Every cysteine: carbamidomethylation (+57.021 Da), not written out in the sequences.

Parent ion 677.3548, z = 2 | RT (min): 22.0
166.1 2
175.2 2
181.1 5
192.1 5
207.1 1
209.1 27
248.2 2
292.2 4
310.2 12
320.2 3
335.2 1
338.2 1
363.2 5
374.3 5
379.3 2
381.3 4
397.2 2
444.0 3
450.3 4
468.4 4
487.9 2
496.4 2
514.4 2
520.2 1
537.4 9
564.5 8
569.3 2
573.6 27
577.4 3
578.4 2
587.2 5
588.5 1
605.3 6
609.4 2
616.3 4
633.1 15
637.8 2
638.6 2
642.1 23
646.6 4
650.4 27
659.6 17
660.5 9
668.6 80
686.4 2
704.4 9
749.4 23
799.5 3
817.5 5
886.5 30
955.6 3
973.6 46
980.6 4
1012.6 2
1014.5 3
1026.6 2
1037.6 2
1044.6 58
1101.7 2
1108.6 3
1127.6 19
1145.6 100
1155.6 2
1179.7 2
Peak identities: 1145.6 = y(11); 668.6 = precursor-H2O 2+; 1044.6 = y(10); 973.6 = y(9); 886.5 = y(8); 650.4 = y(6); 573.6 = y(11) 2+; 209.1 = b(2); 642.1 = y(12) 2+; 749.4 = y(7); 1127.6 = y(11)-H2O; 633.1 = y(12)-H2O 2+; 310.2 = b(3); 704.4 = b(7); 537.4 = y(5); 605.3 = b(6); 587.2 = b(6)-H2O; 817.5 = b(8); 374.3 = y(4); 363.2 = b(4)-H2O; 181.1 = a(2); 192.1 = b(2)-NH3; 292.2 = b(3)-H2O; 450.3 = b(5)-H2O; 468.4 = b(5); 381.3 = b(4); 980.6 = b(9); 444.0 = y(8) 2+; 1108.6 = b(11); 955.6 = y(9)-H2O; 799.5 = b(8)-H2O; 1179.7 = b(12); 686.4 = b(7)-H2O; 175.2 = y(1); 1026.6 = y(10)-H2O; 1037.6 = b(10)
Candidate: AHTASHVLYGAAR
Confidence in the match: confident, 99%
Next best: none found
Calculated monoisotopic mass: 1352.6949 Da
Explained intensity: 87%
Backbone bonds with an ion: 12 of 12
Observed mass: 1352.695 Da

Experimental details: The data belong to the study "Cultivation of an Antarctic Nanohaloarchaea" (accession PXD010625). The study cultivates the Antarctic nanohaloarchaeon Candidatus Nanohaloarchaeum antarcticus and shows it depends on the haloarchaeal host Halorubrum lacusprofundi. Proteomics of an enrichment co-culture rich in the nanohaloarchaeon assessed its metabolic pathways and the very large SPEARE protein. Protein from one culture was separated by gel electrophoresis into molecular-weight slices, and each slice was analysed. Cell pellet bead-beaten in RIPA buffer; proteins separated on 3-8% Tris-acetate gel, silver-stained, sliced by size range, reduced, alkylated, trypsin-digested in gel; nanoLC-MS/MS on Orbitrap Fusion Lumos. Recorded for this sample: run type: fraction series; organism: Candidatus Nanohaloarchaeum antarcticus with Halorubrum lacusprofundi (enrichment co-culture); material: cells (whole cell protein extract); extract: SDS-PAGE gel slice, in-gel trypsin digest; fraction: gel slice 52-95 kDa. Proteins were cut into peptides with trypsin. Data were collected on Orbitrap Fusion Lumos. Fragment masses are of low resolution, good to about 0.5 m/z.